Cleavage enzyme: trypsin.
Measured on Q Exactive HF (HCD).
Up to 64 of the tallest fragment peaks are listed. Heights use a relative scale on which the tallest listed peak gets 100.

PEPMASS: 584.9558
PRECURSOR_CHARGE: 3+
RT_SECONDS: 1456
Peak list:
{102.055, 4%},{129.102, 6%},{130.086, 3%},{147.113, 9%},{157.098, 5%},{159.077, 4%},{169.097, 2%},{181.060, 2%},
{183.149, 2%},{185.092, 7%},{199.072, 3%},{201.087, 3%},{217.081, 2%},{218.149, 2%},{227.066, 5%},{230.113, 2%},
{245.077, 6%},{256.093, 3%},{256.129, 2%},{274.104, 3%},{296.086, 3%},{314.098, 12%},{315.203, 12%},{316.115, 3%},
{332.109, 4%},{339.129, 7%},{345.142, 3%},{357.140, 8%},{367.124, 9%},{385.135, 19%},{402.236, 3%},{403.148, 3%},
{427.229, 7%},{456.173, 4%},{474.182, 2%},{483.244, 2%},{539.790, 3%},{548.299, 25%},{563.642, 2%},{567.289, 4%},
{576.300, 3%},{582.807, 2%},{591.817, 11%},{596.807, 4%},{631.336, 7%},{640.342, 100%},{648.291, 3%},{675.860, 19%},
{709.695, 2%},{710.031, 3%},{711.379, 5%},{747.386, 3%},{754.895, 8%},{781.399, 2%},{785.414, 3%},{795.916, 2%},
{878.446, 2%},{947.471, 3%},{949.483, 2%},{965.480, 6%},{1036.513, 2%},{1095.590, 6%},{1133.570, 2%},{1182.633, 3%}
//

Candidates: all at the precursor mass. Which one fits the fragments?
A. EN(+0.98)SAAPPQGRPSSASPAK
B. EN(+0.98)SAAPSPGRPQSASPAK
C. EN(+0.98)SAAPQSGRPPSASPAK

Candidate B, EN(+0.98)SAAPSPGRPQSASPAK. b and y ions matched in the spectrum: 14 for A, 17 for B and 14 for C.

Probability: 0.95
Fragment annotation: y1 = 147.113; y2 = 218.149; y3 = 315.203; y4 = 402.236; y8 = 785.414; y11 = 1095.590; y11(2+) = 548.299; y12 = 1182.633; y12(2+) = 591.817; y13(2+) = 640.342; y14(2+) = 675.860; y15(2+) = 711.379; y16(2+) = 754.895; b2 = 245.077; b3 = 332.109; b4 = 403.148; b5 = 474.182; y1-H2O = 129.102; y1-NH3 = 130.086; y11-NH3(2+) = 539.790; y12-H2O(2+) = 582.807; y13-H2O(2+) = 631.336; b2-H2O = 227.066; b3-H2O = 314.098; b4-H2O = 385.135; b5-H2O = 456.173; a1 = 102.055; a2 = 217.081; internal PS-CO = 157.098; internal SA = 159.077; internal AP = 169.097; internal PS = 185.092; internal SAA = 230.113; internal N(+0.98)SA-H2O = 256.093; internal APS = 256.129; internal N(+0.98)SA = 274.104; internal N(+0.98)SAA = 345.142